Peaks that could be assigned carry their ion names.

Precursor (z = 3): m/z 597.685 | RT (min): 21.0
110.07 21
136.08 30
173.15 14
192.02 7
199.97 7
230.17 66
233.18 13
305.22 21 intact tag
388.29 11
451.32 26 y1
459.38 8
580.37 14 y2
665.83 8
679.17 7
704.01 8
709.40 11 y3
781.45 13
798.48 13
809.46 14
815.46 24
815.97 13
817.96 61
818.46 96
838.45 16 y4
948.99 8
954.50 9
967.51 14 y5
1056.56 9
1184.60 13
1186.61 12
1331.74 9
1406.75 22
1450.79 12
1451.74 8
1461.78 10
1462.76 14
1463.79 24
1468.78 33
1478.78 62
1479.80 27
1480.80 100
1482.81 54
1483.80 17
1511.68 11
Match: (tmtpro)-SK(tmtpro)EEEEK(tmtpro)
Conf.: probable, 90%
Modifications: a TMTpro tag on the N-terminus, a TMTpro tag on K2 and a TMTpro tag on K7 | Calculated monoisotopic mass: 1790.0243 Da | Bond coverage: 5 of 6 | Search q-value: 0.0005 | Observed mass: 1790.033 Da

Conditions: The material is from Mus musculus. Experimental condition: material: medial prefrontal cortex. The digestion used trypsin. What were the spectra measured on? Orbitrap Fusion Lumos.